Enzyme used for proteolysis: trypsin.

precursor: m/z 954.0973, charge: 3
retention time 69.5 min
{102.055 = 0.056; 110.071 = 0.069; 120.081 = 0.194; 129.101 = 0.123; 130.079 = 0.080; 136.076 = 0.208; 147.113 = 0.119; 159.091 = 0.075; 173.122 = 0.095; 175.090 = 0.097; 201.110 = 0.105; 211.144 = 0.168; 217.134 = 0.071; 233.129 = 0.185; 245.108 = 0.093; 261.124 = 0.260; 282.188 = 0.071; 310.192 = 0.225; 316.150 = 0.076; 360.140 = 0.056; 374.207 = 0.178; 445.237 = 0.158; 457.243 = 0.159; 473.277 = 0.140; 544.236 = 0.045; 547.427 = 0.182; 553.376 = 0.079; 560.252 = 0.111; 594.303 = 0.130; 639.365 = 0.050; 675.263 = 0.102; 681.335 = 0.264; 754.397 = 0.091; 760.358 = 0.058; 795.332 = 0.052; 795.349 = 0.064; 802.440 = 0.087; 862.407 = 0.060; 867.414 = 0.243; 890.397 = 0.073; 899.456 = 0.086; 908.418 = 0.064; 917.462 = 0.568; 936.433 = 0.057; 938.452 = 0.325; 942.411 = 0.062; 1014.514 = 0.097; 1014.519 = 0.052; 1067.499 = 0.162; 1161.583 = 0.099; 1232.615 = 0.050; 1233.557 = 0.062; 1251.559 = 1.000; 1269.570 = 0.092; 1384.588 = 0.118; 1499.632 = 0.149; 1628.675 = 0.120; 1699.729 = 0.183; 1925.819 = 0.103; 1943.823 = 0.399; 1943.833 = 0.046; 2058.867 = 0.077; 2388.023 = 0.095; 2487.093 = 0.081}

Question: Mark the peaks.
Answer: y1 147.113, y3 457.243, y4 594.303, y5 681.335, y6 867.414, y7 938.452, y8 1067.499, y9 1269.570, y10 1384.588, y11 1499.632, y12 1628.675, y15 1943.823, y16 2058.867, y19 2388.023, y20 2487.093, b2 261.124, b3 374.207, b4 473.277, b7 802.440, b8 917.462, b9 1014.514, b10 1161.583, b11 1232.615, y1-H2O 129.101, y9-H2O 1251.559, y15-H2O 1925.819, b8-H2O 899.456, a2 233.129, int. PI 211.144, int. PFAEDD 675.263, imm. E 102.055, imm. H 110.071, imm. F 120.081, imm. Y 136.076, imm. W 159.091

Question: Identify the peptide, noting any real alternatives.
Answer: YPIVSIEDPFAEDDW[+15.9949]EAWSHFYK, probability 0.85; something else, probability 0.15

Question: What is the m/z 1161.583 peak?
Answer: m/z 1161.583 corresponds to b10, i.e. the first 10 residues (YPIVSIEDPF), charge 1+.

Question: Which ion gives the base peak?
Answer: It is y9-H2O at m/z 1251.559: the last 9 residues (WEAWSHFYK), charge 1+ after loss of water.

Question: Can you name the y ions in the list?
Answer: y1, y3, y4, y5, y6, y7, y8, y9, y10, y11, y12, y15, y16, y19 and y20.